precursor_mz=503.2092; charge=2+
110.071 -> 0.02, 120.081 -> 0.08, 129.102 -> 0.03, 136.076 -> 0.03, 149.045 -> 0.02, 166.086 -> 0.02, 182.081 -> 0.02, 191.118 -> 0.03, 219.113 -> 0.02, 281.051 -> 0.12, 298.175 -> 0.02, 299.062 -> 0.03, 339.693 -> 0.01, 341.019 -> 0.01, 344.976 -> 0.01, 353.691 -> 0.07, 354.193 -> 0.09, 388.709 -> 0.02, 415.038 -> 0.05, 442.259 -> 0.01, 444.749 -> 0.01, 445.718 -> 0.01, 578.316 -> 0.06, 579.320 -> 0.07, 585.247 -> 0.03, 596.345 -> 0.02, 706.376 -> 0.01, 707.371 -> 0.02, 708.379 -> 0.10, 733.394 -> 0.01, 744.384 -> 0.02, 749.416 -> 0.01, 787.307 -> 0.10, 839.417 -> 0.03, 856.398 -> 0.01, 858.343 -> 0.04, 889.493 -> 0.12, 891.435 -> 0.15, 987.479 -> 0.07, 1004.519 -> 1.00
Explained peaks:
| m/z | ion |
|---|---|
| 182.08 | y1 |
| 585.25 | y5 |
| 787.31 | y7 |
| 858.34 | y8 |
| 219.11 | b2 |
| 191.12 | a2 |
| 120.08 | immonium F |
| 136.08 | immonium Y |
Putative IDs:
1. FASDCRGSY, probable, 90%
Modifications: none
Molecular formula: C42H60N12O15S
Calculated mass: 1004.4022 Da
Mass error: +1.7 ppm
Bond coverage: 4 of 8
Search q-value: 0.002
Protein: Mucin-2 (MUC2, Q02817)
Protein positions: 63-71
Measured neutral mass: 1004.404 Da
Order taken from the database: S3-D4, C5-S8

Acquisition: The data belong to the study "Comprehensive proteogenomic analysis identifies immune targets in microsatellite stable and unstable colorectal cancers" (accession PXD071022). The sample analysed here came from Homo sapiens. Digestion: none; peptides measured without protease treatment. What were the spectra measured on? Orbitrap Ascend.